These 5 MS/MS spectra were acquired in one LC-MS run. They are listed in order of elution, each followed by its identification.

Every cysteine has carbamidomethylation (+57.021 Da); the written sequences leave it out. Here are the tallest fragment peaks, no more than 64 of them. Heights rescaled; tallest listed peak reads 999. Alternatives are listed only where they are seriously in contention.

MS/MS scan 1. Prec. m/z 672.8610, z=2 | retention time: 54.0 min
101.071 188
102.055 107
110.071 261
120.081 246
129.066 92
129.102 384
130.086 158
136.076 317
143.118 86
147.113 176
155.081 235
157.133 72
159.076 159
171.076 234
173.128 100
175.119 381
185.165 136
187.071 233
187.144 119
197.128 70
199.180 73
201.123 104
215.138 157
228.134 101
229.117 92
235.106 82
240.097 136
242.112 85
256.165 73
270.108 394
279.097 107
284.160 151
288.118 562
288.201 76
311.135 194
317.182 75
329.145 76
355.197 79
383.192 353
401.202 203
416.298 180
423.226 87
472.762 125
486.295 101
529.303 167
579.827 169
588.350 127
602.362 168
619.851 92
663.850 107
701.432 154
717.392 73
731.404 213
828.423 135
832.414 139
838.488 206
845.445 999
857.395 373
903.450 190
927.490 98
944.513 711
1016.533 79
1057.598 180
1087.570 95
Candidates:
1. N[Deamidated]ATLVNEADKLR (confidence 0.99)
Fragment annotation: 175.12 (y1); 288.20 (y2); 416.30 (y3); 602.36 (y5); 731.40 (y6); 845.45 (y7); 423.23 (y7^2); 944.51 (y8); 472.76 (y8^2); 1057.60 (y9); 529.30 (y9^2); 579.83 (y10^2); 187.07 (b2); 288.12 (b3); 401.20 (b4); 828.42 (y7-17); 927.49 (y8-17); 270.11 (b3-18); 383.19 (b4-18); 159.08 (a2); 663.85 (prec-18^2); 187.14 (internal TL-28); 197.13 (internal TL-18); 215.14 (internal TL); 102.06 (imm. E)

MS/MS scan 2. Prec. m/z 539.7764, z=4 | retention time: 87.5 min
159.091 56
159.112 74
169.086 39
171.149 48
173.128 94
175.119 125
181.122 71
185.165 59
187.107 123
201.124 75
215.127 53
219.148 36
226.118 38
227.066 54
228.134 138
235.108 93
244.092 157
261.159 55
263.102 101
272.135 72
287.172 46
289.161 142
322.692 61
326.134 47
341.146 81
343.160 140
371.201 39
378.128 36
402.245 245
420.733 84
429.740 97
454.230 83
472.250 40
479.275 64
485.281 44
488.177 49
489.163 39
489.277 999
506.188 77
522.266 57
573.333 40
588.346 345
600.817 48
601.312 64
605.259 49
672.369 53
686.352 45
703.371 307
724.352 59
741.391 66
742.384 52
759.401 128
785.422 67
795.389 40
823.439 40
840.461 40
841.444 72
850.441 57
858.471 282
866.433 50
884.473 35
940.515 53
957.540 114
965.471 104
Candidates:
1. [Acetyl]-M[Oxidation]KEFLASVVQDFDVSLNR (confidence 0.90)
Fragment annotation: 175.12 (y1); 289.16 (y2); 402.25 (y3); 489.28 (y4); 588.35 (y5); 703.37 (y6); 850.44 (y7); 965.47 (y8); 272.14 (y2-17); 472.25 (y4-17); 686.35 (y6-17); 343.16 (internal VQD); 378.13 (internal DFD); 506.19 (internal QDFD)

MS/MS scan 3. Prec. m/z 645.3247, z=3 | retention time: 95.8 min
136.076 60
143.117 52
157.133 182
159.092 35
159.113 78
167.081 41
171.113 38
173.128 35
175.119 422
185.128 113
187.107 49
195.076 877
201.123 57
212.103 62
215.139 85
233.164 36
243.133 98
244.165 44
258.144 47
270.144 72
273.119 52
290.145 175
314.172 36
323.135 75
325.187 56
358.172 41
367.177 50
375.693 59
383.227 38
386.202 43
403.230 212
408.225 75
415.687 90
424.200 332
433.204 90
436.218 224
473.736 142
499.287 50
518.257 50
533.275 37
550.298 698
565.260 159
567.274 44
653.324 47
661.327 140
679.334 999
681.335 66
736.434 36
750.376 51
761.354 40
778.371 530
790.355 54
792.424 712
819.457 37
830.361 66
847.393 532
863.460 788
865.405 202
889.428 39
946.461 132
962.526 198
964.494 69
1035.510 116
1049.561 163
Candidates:
1. [Acetyl]-QMQLENVSVALEFLDR (confidence 0.99)
Fragment annotation: 175.12 (y1); 290.15 (y2); 403.23 (y3); 550.30 (y4); 679.33 (y5); 792.42 (y6); 863.46 (y7); 962.53 (y8); 1049.56 (y9); 273.12 (y2-17); 386.20 (y3-17); 533.28 (y4-17); 661.33 (y5-18); 143.12 (internal VA-28); 157.13 (internal AL-28); 159.11 (internal VS-28); 171.11 (internal VA); 185.13 (internal AL); 187.11 (internal VS); 215.14 (internal LE-28); 243.13 (internal LE); 258.14 (internal SVA); 314.17 (internal ALE)

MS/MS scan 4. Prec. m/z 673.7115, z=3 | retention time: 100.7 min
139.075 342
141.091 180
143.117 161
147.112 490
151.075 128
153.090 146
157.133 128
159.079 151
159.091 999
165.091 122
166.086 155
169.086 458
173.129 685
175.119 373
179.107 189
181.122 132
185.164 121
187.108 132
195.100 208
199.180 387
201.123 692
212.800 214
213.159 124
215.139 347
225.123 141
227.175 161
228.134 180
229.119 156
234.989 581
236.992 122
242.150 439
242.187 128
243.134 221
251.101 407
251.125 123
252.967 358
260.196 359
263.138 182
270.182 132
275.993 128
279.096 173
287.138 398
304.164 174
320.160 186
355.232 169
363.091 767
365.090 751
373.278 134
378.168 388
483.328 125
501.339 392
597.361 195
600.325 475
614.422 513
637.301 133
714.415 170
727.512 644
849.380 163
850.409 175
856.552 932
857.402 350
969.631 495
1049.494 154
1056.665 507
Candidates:
1. ANKEFGDSLSLEILQIIK picked at isotope +1 (confidence 0.90)
Fragment annotation: 147.11 (y1); 260.20 (y2); 373.28 (y3); 501.34 (y4); 614.42 (y5); 727.51 (y6); 856.55 (y7); 969.63 (y8); 1056.67 (y9); 849.38 (b8); 1049.49 (b10); 242.19 (y2-18); 483.33 (y4-18); 287.14 (b5-17^2); 637.30 (b12-18^2); 355.23 (internal ILQ)

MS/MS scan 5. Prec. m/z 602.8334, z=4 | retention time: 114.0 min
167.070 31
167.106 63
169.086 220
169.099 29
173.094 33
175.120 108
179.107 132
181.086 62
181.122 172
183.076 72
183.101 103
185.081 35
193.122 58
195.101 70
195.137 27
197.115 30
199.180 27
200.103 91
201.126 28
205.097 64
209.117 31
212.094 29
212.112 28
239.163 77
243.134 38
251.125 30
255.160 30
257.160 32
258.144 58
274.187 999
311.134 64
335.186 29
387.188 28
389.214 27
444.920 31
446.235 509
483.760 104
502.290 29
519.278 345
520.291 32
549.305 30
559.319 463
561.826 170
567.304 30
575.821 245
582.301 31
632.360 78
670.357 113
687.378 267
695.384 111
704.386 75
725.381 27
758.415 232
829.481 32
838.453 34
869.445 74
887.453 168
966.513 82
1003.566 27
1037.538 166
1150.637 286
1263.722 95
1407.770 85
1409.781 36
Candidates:
1. FGAQLAHIQALISGIEAQLGDVR picked at isotope +1 (confidence 0.90)
Fragment annotation: 175.12 (y1); 274.19 (y2); 389.21 (y3); 446.24 (y4); 559.32 (y5); 687.38 (y6); 758.42 (y7); 887.45 (y8); 205.10 (b2); 725.38 (b7); 838.45 (b8); 966.51 (b9); 483.76 (b9^2); 1037.54 (b10); 519.28 (b10^2); 1150.64 (b11); 575.82 (b11^2); 1263.72 (b12); 632.36 (b12^2); 1407.77 (b14); 704.39 (b14^2); 257.16 (y2-17); 670.36 (y6-17); 335.19 (y6-18^2); 869.45 (y8-18); 567.30 (b11-17^2); 695.38 (b14-18^2); 200.10 (internal AQ); 243.13 (internal IE); 258.14 (internal ISG); 387.19 (internal SGIE)

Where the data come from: Taxonomy: Homo sapiens. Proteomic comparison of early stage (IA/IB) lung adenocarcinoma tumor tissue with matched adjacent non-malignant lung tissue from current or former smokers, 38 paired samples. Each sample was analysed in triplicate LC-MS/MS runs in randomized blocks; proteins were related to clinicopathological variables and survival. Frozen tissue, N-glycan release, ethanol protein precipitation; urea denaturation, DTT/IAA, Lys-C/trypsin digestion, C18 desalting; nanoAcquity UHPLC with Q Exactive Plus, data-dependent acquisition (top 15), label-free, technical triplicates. Sample details: material: lung tissue; clinical group: adjacent non-malignant lung tissue; method: nanoLC-MS/MS, Q Exactive Plus, data-dependent, label-free. Digestion: trypsin. The data were collected using HCD fragmentation.